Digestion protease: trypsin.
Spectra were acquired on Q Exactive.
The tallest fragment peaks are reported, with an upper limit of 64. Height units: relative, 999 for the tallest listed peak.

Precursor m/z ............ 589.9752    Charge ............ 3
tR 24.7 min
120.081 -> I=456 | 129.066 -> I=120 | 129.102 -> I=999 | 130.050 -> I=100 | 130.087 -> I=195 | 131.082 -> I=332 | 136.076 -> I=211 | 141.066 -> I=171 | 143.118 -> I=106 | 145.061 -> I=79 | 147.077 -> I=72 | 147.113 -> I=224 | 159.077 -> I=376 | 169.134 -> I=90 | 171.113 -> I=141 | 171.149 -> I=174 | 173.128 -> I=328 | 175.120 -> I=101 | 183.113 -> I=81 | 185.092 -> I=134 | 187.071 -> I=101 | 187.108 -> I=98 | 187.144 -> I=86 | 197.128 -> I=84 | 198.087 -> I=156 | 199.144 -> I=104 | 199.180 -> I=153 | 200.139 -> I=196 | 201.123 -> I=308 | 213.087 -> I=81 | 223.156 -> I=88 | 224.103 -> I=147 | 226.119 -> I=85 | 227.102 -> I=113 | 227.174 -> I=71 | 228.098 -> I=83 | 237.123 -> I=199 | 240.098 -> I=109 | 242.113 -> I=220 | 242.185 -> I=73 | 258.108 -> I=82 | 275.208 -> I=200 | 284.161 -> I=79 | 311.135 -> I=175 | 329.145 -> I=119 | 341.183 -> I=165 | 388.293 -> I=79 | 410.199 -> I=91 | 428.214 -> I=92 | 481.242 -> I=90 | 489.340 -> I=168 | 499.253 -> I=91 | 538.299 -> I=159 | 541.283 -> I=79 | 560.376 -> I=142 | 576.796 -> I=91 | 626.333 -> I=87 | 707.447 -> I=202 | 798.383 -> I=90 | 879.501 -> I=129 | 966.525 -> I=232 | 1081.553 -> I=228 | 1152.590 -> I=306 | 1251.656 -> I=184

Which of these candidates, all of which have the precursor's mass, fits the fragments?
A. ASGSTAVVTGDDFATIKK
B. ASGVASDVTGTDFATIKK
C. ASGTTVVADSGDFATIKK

Candidate C, ASGTTVVADSGDFATIKK.

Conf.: secure
Peak identities: imm F 120.081, y1-H2O 129.102, y1-NH3 130.087, a2 131.082, b2-H2O 141.066, y1 147.113, b2 159.077, b3-H2O 198.087, y2 275.208, y3 388.293, y4 489.340, b6-H2O 499.253, y10++ 541.283, y5 560.376, y11++ 576.796, y12++ 626.333, y6 707.447, y8 879.501, y9 966.525, y10 1081.553, y11 1152.590, y12 1251.656